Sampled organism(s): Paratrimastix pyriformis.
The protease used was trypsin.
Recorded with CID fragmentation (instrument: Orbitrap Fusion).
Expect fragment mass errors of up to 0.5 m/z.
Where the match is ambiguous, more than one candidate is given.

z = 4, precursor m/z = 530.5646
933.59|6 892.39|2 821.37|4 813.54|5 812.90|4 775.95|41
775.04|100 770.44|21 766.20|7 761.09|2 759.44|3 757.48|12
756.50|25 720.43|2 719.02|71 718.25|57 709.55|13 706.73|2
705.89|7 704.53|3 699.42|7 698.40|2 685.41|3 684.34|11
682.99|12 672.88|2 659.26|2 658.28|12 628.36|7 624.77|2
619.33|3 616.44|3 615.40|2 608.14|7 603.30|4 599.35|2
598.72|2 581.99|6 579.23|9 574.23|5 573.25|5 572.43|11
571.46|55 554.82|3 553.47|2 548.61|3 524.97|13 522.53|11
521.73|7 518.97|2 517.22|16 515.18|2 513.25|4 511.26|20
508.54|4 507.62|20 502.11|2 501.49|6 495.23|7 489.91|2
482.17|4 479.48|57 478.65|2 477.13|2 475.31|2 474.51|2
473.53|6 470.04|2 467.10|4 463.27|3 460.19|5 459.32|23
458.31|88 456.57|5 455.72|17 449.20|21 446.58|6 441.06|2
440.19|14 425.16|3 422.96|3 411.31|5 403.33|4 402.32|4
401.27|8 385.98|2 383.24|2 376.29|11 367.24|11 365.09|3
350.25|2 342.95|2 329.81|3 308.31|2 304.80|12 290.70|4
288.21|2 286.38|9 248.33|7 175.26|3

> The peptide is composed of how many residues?
The peptide has 16 residues.

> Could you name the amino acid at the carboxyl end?
It is arginine (R).

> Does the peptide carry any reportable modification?
Yep: a TMT 6/10/11-plex tag on the N-terminus and carbamidomethylation on C9.

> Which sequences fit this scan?
[+229.1629]-HQLTLRPEC[+57.0215]ALIGLLR (confidence 0.99)

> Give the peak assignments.
175.26: y1 | 286.38: y5 2+ | 288.21: y2 | 304.80: b3 2+ | 367.24: b1 | 401.27: y3 | 455.72: b9 3+ | 458.31: y4 | 459.32: y4 iso1 | 479.48: b10 3+ | 495.23: b2 | 517.22: b11 3+ | 571.46: y5 or y10 2+ | 682.99: b9 2+ | 684.34: y6 | 685.41: y6 iso1 | 709.55: b4 or b10-H2O 2+ | 718.25: b10 2+ | 756.50: y13 2+ | 775.04: b11 2+